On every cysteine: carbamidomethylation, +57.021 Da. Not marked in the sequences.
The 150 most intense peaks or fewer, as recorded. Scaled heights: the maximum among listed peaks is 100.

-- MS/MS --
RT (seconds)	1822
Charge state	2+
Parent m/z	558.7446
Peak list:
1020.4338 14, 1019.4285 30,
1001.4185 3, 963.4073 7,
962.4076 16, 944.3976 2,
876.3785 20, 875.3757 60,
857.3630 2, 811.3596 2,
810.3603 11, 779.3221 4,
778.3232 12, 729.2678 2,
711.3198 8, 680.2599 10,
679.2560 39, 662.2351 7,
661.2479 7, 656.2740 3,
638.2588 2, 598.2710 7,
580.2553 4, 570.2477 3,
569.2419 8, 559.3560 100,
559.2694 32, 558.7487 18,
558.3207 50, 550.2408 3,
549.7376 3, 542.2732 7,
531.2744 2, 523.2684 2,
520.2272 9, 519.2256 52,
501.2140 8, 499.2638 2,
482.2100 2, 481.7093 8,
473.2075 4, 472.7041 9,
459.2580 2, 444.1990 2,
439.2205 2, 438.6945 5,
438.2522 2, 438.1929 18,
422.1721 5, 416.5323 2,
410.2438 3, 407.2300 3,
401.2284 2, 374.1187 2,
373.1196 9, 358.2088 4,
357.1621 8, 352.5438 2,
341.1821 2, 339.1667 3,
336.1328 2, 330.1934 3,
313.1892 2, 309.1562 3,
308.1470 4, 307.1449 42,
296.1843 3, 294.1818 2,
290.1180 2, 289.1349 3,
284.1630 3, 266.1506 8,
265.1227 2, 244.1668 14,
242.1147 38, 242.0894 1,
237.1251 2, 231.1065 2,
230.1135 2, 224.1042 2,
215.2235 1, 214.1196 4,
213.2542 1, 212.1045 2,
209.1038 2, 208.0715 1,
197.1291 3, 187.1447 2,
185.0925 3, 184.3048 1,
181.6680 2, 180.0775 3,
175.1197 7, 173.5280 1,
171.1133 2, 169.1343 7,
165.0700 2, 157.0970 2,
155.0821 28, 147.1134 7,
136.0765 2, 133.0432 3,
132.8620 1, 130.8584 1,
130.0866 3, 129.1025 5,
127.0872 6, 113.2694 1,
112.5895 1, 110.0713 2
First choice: PGSPVCPDCK
How sure: 99%
Other possibilities: none close
Monoisotopic mass: 1115.4740 Da
Matched intensity: 65%
Cleavages seen: 9 of 9
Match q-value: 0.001
From protein: DUF3039 domain-containing protein (Rv2708c, I6X562)
Location: 64-73
Species: Mycobacterium tuberculosis
Neutral mass: 1115.475 Da
Ions assigned: 875.3757 (y(7)), 519.2256 (y(4)), 307.1449 (y(2)), 679.2560 (y(5)), 242.1147 (b(3)), 1019.4285 (y(9)), 155.0821 (b(2)), 876.3785 (y(7) isotope), 558.7487 (p++), 438.1929 (y(7)++), 962.4076 (y(8)), 1020.4338 (y(9) isotope), 778.3232 (y(6)), 680.2599 (y(5) isotope), 520.2272 (y(4) isotope), 373.1196 (internal-CPD), 472.7041 (y(8)-H2O++), 501.2140 (y(4)-H2O), 481.7093 (y(8)++), 569.2419 (internal-PVCPD), 266.1506 (internal-SPV-H2O), 357.1621 (internal-PVC), 147.1134 (y(1)), 169.1343 (internal-PV-CO), 662.2351 (y(5)-NH3), 963.4073 (y(8) isotope), 598.2710 (b(6)), 661.2479 (y(5)-H2O), 127.0872 (a(2)), 129.1025 (y(1)-H2O), 438.6945 (y(7)++ isotope), 422.1721 (y(3)), 214.1196 (a(3)), 473.2075 (y(8)-H2O++ isotope), 580.2553 (b(6)-H2O), 308.1470 (y(2) isotope), 779.3221 (y(6) isotope), 339.1667 (b(4)), 1001.4185 (y(9)-H2O), 197.1291 (internal-PV), 289.1349 (y(2)-H2O), 130.0866 (y(1)-NH3), 550.2408 (p-H2O++ isotope), 549.7376 (p-H2O++), 570.2477 (internal-PVCPD isotope), 185.0925 (internal-SP), 133.0432 (imm. C(cam)), 284.1630 (internal-SPV), 341.1821 (internal-GSPV), 224.1042 (b(3)-H2O), 290.1180 (y(2)-NH3), 482.2100 (y(8)++ isotope), 157.0970 (internal-SP-CO), 857.3630 (y(7)-H2O), 944.3976 (y(8)-H2O), 729.2678 (internal-PVCPDC)

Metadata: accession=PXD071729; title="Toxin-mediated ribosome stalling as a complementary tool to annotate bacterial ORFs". The sample was obtained from Mycobacterium tuberculosis H37Rv. Proteins were digested with trypsin. What were the spectra measured on? Orbitrap Eclipse.